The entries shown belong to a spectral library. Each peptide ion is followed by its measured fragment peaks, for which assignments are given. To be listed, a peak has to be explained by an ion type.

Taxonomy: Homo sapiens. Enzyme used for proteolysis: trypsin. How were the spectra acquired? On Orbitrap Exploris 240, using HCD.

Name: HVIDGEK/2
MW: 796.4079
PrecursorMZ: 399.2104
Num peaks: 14
102.055 11 imm. E
110.071 100 imm. H
129.102 96 y1-H2O
130.086 31 y1-NH3
147.113 32 y1
209.139 60 a2
237.134 44 b2
258.142 10 y2-H2O
333.176 24 y3
448.202 9 y4
465.243 10 b4
522.268 7 b5
561.287 23 y5
660.353 17 y6
Estimated confidence: firm

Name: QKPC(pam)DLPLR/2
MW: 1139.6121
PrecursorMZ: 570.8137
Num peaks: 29
101.071 3 a1
112.087 2 imm. R-NH3
158.092 3 y1-NH3
175.119 15 y1
183.149 2 int(LP-CO)
211.142 2 int(LP)
239.150 56 b2-H2O
240.133 26 b2-NH3
244.111 4 int(PC(pam)-CO)
257.159 2 b2
272.105 4 int(PC(pam))
288.203 2 y2
368.228 4 y3-NH3
385.255 14 y3
387.133 8 int(PC(pam)D)
442.736 33 y7²⁺
498.266 2 y8-NH3²⁺
498.339 35 y4
500.216 4 int(PC(pam)DL)
506.781 2 y8²⁺
561.807 13 parent-H2O²⁺
562.304 16 parent-NH3²⁺
613.367 9 y5
625.272 2 b5-H2O
738.354 2 b6-H2O
739.340 2 b6-NH3
787.415 13 y6
867.438 4 y7-NH3
884.464 100 y7
Estimated confidence: good